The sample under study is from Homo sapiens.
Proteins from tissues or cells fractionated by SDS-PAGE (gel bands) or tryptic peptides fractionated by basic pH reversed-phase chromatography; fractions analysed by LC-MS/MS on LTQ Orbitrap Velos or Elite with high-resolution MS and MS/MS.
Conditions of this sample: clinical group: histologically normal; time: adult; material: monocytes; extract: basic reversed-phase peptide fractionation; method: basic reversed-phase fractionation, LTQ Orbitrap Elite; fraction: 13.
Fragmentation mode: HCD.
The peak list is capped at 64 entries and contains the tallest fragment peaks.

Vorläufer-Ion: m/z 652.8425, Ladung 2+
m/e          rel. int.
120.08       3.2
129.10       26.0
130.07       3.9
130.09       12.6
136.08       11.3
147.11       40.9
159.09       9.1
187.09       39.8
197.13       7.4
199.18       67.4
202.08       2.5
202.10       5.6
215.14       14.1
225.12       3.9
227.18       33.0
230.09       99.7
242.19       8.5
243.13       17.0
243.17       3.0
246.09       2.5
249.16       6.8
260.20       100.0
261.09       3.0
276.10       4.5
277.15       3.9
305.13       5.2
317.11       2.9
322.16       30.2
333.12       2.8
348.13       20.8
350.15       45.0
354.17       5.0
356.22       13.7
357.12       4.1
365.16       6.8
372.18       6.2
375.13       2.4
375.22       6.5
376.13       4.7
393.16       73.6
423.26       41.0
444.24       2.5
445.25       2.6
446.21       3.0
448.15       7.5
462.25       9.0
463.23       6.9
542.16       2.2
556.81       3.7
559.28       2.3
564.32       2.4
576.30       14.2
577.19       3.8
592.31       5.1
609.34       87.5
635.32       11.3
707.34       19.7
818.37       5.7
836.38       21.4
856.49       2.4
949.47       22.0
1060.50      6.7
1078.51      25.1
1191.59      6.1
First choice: LLELEMNSDLK
Confidence: confident
Lower-ranked matches: none in contention
Chemical formula: C56H97N13O20S | Precursor error: +0.8 ppm | Share of listed intensity explained: 44% | Bonds covered: 10 of 10 | Taxon: Homo sapiens | Observed mass: 1303.670 Da | Stretches of unproven order: none
Annotated peaks:
129.10 y1-H2O
130.09 y1-NH3
147.11 y1
199.18 a2
227.18 b2
242.19 y2-H2O
243.17 y2-NH3
260.20 y2
317.11 int(NSD)
333.12 int(MNS)
354.17 int(ELE-H2O)
356.22 b3
357.12 int(EMN-H2O)
372.18 int(ELE)
375.13 int(EMN)
375.22 y3
444.24 y4-H2O
448.15 int(MNSD)
462.25 y4
559.28 y5-NH3
576.30 y5
707.34 y6
818.37 y7-H2O
836.38 y7
949.47 y8
1060.50 y9-H2O
1078.51 y9
1191.59 y10